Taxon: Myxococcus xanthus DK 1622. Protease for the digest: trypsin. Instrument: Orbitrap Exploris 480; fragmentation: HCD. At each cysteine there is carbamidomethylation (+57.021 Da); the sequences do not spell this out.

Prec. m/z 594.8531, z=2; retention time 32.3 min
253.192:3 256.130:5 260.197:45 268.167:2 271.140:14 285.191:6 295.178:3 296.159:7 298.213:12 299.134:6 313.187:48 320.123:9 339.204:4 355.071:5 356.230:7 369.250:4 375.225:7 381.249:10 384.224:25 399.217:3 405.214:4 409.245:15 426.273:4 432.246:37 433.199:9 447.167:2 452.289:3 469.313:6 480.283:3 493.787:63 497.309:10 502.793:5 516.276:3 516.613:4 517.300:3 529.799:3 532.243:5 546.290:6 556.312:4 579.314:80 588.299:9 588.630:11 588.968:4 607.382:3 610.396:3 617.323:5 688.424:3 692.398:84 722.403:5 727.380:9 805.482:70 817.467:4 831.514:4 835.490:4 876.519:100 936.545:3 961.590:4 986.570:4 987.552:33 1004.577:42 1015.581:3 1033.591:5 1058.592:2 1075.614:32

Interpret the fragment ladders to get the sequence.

The 2+ precursor ion, m/z 594.8531, has neutral mass 1187.692 Da.

y series, read from the C-terminus, beginning at water plus a proton (19.018):
y2 260.197: +241.179 = a gap that fits K + L/I (order open)
y3 375.225: +115.028 = D
y4 432.246: +57.021 = G
y5 579.314: +147.068 = F
y6 692.398: +113.084 = L/I
y7 805.482: +113.084 = L/I
y8 876.519: +71.037 = A
y9 1004.577: +128.058 = Q
y10 1075.614: +71.037 = A
Delta mass, final y ion to intact peptide (MH+): 113.08 = L/I

b ladder from the N-terminus, baseline proton = 1.007:
b? 313.187: +312.180 = an unresolved gap
b? 384.224: +71.037 = A
b? 497.309: +113.085 = L/I
b? 610.396: +113.087 = L/I

The steps fix LAQALLFGD[gap 241.179], where a mass stands for residues that they leave open. Each L may be isoleucine.

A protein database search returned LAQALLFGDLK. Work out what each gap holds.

- LK: calculated 241.179, observed 241.179
Whole peptide: calculated 1187.691 Da, measured 1187.692.

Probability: 0.99
Labelled peaks: {"260.197": "y2", "375.225": "y3", "432.246": "y4", "579.314": "y5", "692.398": "y6", "805.482": "y7", "876.519": "y8", "1004.577": "y9", "502.793": "y9^2+", "1075.614": "y10", "313.187": "b3", "384.224": "b4", "497.309": "b5", "610.396": "b6", "986.570": "y9-H2O", "987.552": "y9-NH3", "493.787": "y9-H2O^2+", "1058.592": "y10-NH3", "529.799": "y10-NH3^2+", "295.178": "b3-H2O", "296.159": "b3-NH3", "480.283": "b5-NH3", "285.191": "a3", "356.230": "a4", "469.313": "a5", "271.140": "internal-AQA", "298.213": "internal-ALL", "320.123": "internal-FGD", "426.273": "internal-QALL"}